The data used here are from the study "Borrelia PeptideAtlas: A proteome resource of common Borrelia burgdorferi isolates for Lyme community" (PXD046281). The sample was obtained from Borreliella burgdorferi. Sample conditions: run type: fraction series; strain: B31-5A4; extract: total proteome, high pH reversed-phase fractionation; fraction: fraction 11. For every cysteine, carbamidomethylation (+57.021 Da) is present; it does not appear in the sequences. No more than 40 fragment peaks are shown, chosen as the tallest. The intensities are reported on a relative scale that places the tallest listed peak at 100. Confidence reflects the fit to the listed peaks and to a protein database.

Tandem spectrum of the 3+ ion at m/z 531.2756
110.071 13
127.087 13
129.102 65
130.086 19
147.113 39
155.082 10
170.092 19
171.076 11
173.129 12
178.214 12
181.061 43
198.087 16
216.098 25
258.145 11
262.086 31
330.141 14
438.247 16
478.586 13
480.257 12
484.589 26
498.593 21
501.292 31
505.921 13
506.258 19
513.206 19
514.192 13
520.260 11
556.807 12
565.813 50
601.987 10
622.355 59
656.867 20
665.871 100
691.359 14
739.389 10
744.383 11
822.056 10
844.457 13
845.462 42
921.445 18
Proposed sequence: NM[Oxidation]SIEAQRKEIEK
ID confidence: 0.99
Mods: oxidation on M2
Precursor mass error: +0.9 ppm
Intensity explained: 51%
Cleavages seen: 6 of 12
Precursor neutral mass: 1590.805 Da
Residues the ladder does not order: A6-E12
Annotation:
110.071 13 ?
127.087 13 ?
129.102 65 y1-H2O
130.086 19 y1-NH3
147.113 39 y1
155.082 10 ?
170.092 19 ?
171.076 11 ?
173.129 12 ?
178.214 12 ?
181.061 43 ?
198.087 16 b2-CH4SO
216.098 25 ?
258.145 11 y2-H2O
262.086 31 b2
330.141 14 ?
438.247 16 ?
478.586 13 ?
480.257 12 ?
484.589 26 ?
498.593 21 ?
501.292 31 y8²⁺
505.921 13 ?
506.258 19 ?
513.206 19 ?
514.192 13 ?
520.260 11 ?
556.807 12 y9-H2O²⁺
565.813 50 y9²⁺
601.987 10 ?
622.355 59 y10²⁺
656.867 20 y11-H2O²⁺
665.871 100 y11²⁺
691.359 14 ?
739.389 10 y12²⁺
744.383 11 ?
822.056 10 ?
844.457 13 ?
845.462 42 ?
921.445 18 ?